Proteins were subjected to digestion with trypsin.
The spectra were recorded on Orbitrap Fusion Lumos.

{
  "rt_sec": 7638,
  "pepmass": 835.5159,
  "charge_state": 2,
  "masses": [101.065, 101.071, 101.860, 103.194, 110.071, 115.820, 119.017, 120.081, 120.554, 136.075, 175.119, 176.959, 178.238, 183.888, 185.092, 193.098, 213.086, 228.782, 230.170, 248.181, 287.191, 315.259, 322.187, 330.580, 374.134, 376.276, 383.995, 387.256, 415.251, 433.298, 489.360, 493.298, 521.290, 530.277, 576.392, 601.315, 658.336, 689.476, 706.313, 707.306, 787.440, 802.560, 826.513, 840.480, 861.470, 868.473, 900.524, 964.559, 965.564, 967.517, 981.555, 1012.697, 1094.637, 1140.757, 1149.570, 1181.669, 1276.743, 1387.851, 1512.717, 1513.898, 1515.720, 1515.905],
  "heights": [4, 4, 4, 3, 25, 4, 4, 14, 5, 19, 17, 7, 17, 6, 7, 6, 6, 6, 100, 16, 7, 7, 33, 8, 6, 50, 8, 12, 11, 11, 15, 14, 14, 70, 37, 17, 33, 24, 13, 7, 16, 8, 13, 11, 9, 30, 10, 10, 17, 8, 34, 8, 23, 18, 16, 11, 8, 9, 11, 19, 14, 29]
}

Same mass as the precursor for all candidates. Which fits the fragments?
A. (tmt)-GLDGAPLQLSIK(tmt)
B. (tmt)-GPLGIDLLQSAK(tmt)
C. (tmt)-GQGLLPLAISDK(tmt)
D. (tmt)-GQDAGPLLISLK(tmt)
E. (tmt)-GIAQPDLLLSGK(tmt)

Choice D, (tmt)-GQDAGPLLISLK(tmt).

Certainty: 0.99
Annotation: 101.071: imm(Q), 230.170: tag ion, 287.191: b(1)+, 376.276: y(1)+, 387.256: a(2)+, 415.251: b(2)+, 489.360: y(2)+, 530.277: b(3)+, 576.392: y(3)+, 601.315: b(4)+, 658.336: b(5)+, 689.476: y(4)+, 802.560: y(5)+, 826.513: precursor-H2O++, 840.480: a(7)+, 868.473: b(7)+, 981.555: b(8)+, 1012.697: y(7)+, 1094.637: b(9)+, 1140.757: y(9)+, 1181.669: b(10)+, 1276.743: b(11)-H2O+